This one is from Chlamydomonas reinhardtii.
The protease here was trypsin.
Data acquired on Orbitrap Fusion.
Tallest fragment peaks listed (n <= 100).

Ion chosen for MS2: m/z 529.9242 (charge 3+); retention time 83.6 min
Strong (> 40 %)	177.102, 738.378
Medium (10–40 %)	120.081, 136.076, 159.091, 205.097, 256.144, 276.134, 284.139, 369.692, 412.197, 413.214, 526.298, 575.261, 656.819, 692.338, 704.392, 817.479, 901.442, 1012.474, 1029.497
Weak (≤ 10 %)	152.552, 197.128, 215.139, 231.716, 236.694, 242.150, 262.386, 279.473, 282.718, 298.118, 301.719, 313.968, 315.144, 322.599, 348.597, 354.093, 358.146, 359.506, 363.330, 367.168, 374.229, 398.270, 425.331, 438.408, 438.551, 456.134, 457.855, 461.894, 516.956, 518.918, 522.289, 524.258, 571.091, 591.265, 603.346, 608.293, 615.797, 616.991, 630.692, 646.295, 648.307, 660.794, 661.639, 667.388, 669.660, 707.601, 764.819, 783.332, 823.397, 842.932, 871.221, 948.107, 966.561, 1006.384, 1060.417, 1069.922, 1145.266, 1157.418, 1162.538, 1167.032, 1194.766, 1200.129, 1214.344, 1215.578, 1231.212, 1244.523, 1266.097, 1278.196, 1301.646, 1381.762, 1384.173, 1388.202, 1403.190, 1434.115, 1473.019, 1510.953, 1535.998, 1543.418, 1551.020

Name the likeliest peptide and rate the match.
1. GFAPWQYPDIHEK (prob. 99%)

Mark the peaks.
413.214 [y3 +HEK] | 526.298 [y4 +I] | 738.378 [y6 +PD] | 369.692 [y6++] | 901.442 [y7 +Y] | 1029.497 [y8 +Q] | 1215.578 [y9 +W] | 608.293 [y9++] | 692.338 [y11++ +AP] | 461.894 [y11+++] | 205.097 [b2 +GF] | 276.134 [b3 +A] | 1012.474 [y8-NH3] | 177.102 [a2] | 256.144 [PW-CO internal] | 284.139 [PW internal] | 315.144 [WQ internal] | 412.197 [PWQ internal] | 575.261 [PWQY internal] | 120.081 [immonium F] | 136.076 [immonium Y] | 159.091 [immonium W]